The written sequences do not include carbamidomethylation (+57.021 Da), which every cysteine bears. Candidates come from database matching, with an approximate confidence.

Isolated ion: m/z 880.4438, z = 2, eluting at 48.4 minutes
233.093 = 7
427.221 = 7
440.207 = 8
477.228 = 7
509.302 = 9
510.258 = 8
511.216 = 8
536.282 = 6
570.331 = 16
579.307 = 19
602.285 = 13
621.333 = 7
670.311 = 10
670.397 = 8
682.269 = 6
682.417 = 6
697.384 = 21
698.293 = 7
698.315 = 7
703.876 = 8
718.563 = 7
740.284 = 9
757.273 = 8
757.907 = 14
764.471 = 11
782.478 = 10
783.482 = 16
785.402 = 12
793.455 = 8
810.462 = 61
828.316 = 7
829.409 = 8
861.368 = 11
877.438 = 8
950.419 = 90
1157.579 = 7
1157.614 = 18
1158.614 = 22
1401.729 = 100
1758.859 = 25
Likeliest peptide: VALLQDGIPLNDSGNYA
Confidence: 0.85
Lower-ranked matches: none
PTMs: none
Precursor mass error: -3.3 ppm
Matched intensity: 32%
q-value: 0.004
From protein: TonB-dependent receptor (CCNA_00210, A0A0H3C4Q2)
Protein's organism: Caulobacter vibrioides
Neutral mass: 1758.873 Da
Matched peaks:
511.216 → y(5)
740.284 → y(7)
950.419 → y(9)
697.384 → b(7)
810.462 → b(8)
793.455 → b(8)-NH3
782.478 → a(8)

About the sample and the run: The sample was prepared from Caulobacter vibrioides NA1000. Experimental condition: strain: NA1000; medium: PYE. Digestion: trypsin. The experiment used timsTOF Pro as its mass spectrometer.